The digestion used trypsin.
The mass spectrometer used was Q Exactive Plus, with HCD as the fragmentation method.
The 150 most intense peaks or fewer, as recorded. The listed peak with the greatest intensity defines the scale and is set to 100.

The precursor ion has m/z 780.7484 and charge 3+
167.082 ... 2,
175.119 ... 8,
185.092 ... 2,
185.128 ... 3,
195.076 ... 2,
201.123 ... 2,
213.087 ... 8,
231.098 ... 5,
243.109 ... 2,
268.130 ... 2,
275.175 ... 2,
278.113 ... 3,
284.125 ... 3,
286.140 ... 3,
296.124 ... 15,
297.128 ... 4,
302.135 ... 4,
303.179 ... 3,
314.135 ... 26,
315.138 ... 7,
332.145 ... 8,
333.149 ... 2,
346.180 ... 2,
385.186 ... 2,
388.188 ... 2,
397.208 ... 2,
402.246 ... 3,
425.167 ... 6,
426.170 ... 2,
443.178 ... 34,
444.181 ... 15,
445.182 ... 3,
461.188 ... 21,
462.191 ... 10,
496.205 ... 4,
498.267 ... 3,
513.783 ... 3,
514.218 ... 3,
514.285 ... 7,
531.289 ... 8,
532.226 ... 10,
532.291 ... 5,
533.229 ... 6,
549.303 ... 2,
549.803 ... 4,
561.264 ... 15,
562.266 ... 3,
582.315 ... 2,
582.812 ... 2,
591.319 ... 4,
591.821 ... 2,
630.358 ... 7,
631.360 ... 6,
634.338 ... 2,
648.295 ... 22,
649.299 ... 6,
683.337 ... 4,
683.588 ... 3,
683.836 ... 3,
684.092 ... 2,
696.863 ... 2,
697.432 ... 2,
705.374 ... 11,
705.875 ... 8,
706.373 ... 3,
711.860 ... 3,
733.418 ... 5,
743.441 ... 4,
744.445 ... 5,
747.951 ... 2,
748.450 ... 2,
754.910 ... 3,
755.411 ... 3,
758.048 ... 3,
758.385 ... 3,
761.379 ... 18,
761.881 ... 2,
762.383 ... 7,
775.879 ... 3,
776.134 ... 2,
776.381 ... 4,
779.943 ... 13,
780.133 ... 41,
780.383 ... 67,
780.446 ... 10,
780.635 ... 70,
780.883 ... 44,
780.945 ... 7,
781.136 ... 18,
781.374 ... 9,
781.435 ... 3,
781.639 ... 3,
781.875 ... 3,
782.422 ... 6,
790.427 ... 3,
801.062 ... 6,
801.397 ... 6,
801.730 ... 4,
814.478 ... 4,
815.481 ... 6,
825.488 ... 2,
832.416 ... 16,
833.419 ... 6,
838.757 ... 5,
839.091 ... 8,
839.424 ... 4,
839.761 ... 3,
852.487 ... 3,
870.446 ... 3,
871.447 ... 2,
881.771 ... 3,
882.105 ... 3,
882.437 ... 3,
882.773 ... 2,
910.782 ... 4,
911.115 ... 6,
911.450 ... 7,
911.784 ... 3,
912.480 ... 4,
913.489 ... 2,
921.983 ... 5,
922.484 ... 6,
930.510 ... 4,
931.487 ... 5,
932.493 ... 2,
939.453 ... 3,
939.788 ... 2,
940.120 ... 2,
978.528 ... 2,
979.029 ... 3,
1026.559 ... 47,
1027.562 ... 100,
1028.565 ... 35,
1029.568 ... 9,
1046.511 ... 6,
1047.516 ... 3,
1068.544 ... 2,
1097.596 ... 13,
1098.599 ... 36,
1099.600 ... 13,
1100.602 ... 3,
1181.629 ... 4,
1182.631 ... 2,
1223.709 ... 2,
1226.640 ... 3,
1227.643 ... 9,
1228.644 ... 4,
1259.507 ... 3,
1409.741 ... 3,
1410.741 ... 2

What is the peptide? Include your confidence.
1. AANQLTDRPTIIN(deam)VAISPSSDR [firm]

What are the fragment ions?
175.119  y1
286.140  N(deam)VA internal
385.186  b4
498.267  b5
561.264  y5
562.266  y5 isotope
582.315  b11-H2O++
582.812  b11-H2O++ isotope
591.319  b11++
591.821  b11++ isotope
648.295  y6
649.299  y6 isotope
696.863  b13-NH3++
705.374  b13++
705.875  b13++ isotope
706.373  b13++ 2nd isotope
754.910  b14++
755.411  b14++ isotope
761.379  y7
762.383  y7 isotope
790.427  b15++
832.416  y8
833.419  y8 isotope
870.446  b8
871.447  b8 isotope
921.983  y17++
922.484  y17++ isotope
931.487  y9
932.493  y9 isotope
978.528  y18++
979.029  y18++ isotope
1046.511  y10
1047.516  y10 isotope
1068.544  b10
1181.629  b11
1182.631  b11 isotope
1409.741  b13
1410.741  b13 isotope

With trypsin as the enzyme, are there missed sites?
None.

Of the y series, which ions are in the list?
y1, y5, y6, y7, y8, y9, y10, y17 and y18.

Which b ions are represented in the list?
b4, b5, b8, b10, b11, b13, b14 and b15.